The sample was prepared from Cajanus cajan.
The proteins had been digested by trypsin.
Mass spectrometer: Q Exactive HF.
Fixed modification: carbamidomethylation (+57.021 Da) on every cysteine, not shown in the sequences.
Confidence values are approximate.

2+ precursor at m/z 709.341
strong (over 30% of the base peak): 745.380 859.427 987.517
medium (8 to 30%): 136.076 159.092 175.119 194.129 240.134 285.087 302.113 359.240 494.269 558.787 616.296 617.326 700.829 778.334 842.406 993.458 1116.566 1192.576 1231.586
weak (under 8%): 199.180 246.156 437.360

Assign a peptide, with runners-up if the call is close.
WDEKNQEEIAR
Confidence: very strong, 99%

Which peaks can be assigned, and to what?
m/z 159.092: W immonium
m/z 175.119: y(1)
m/z 246.156: y(2)
m/z 302.113: b(2)
m/z 359.240: y(3)
m/z 494.269: y(8)(2+)
m/z 558.787: y(9)(2+)
m/z 616.296: y(10)(2+)
m/z 617.326: y(5)
m/z 700.829: precursor-17(2+)
m/z 745.380: y(6)
m/z 842.406: y(7)-17
m/z 859.427: y(7)
m/z 987.517: y(8)
m/z 1116.566: y(9)
m/z 1231.586: y(10)

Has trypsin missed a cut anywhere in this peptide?
1, after K4.